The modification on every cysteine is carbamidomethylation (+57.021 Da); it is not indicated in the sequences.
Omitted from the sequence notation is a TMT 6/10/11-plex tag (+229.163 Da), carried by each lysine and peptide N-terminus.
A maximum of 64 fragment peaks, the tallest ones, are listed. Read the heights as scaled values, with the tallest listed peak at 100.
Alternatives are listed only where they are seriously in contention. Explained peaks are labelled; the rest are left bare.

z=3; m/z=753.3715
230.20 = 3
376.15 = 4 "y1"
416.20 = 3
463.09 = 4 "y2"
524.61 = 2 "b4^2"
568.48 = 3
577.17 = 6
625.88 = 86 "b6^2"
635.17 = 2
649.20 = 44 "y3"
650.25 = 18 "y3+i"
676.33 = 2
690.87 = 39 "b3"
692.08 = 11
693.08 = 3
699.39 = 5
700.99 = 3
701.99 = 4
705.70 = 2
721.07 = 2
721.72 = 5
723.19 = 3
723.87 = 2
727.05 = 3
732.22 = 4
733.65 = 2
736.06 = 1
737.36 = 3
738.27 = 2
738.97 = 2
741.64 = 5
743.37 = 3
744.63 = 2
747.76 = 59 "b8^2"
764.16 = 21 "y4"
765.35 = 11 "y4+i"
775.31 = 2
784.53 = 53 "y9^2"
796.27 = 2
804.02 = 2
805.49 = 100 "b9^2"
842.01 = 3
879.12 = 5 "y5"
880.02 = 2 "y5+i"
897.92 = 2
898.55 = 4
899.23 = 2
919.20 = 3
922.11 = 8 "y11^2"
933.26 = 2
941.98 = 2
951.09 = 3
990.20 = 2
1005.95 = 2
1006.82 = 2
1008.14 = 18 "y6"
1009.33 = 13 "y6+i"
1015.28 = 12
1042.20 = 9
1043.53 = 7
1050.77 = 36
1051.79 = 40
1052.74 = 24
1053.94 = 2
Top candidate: WCDKSDEDDWSK
Conf.: very high
Modified residues: only the fixed ones
Chemical formula: C90[13C]12H151N20[15N]3O32S
Calculated monoisotopic mass: 2257.0930 Da
Error: -0.1 ppm
Matched intensity: 66%
Bonds covered: 9 of 11
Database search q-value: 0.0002
Source protein: ATP-dependent RNA helicase DDX3X (Ddx3x, Q62167)
Protein positions: 127-138
Protein's organism: Mus musculus
Precursor neutral mass: 2257.093 Da

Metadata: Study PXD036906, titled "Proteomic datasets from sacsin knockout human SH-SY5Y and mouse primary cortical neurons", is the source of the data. Sample from Mus musculus. Proteolysis: trypsin. Fragment ions were generated by CID. Fragment tolerance: 0.5 m/z.